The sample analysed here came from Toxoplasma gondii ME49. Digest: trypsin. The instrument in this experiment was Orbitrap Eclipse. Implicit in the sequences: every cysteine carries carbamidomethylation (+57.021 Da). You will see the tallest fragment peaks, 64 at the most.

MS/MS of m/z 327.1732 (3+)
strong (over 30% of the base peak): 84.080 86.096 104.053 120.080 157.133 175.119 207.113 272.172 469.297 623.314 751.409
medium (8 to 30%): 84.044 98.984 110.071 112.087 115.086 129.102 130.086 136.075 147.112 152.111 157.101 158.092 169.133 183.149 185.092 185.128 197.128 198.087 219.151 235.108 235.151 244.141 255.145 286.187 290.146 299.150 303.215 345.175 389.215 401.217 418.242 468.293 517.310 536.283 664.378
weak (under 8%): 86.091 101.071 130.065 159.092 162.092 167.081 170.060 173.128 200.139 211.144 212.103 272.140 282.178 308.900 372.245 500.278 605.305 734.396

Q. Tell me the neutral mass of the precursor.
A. By the relation M = (m/z − 1.00728) × 3, M is 978.498 Da.

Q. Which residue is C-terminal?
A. Lysine, symbol K.

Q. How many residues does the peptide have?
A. Peptide length = 8 residues.

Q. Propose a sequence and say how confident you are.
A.
  MPSFVDRK (99%)

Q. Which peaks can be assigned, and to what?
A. 84.08 -> immonium K-NH3; 104.05 -> immonium M; 112.09 -> immonium R-NH3; 120.08 -> immonium F; 129.10 -> y1-H2O; 130.09 -> y1-NH3; 147.11 -> y1; 152.11 -> y2^2; 286.19 -> y2-NH3; 303.22 -> y2; 401.22 -> y3-NH3; 418.24 -> y3; 500.28 -> y4-NH3; 517.31 -> y4; 664.38 -> y5; 751.41 -> y6

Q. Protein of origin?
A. Thioredoxin, putative (TGME49_209950, A0A125YN61), residues 402 to 409.